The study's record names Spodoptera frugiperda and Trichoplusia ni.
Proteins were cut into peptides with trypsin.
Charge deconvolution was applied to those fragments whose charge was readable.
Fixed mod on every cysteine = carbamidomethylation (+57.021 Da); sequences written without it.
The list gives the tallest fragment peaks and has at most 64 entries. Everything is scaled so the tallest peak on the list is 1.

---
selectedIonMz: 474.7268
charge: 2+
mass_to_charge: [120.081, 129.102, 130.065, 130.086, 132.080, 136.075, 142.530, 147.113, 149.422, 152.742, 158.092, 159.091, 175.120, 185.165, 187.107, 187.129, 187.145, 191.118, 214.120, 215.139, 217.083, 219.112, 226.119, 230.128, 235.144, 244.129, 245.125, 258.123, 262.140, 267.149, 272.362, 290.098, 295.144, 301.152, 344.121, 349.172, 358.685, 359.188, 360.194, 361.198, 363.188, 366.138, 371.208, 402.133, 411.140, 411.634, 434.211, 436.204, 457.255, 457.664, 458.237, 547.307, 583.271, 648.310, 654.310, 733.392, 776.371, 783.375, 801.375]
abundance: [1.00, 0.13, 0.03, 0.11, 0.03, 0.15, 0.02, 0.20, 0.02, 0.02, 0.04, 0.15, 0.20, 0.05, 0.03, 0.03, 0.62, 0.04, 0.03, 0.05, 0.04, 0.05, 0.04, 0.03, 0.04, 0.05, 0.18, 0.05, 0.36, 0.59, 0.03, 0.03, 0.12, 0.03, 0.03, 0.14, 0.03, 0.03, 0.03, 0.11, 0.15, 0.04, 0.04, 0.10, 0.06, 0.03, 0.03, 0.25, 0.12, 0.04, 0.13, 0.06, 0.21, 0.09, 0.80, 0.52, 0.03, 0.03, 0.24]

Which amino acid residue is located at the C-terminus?
Lysine (K).

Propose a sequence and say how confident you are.
FFAFSSDK - 0.99

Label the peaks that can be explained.
imm(F) (120.081), y1-18 (129.102), y1-17 (130.086), y1 (147.113), FA-28 internal (191.118), FA internal (219.112), y2-18 (244.129), y2 (262.140), a2 (267.149), SSD internal (290.098), b2 (295.144), y3 (349.172), y4 (436.204), y5 (583.271), y6 (654.310), y7-18 (783.375), y7 (801.375)

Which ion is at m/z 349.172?
m/z 349.172 = y3; the last 3 residues (SDK), charge 1+.

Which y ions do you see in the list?
y1, y2, y3, y4, y5, y6 and y7.

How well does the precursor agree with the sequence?
Calculated m/z: 474.7267; error: +0.2 ppm.

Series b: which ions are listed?
b2.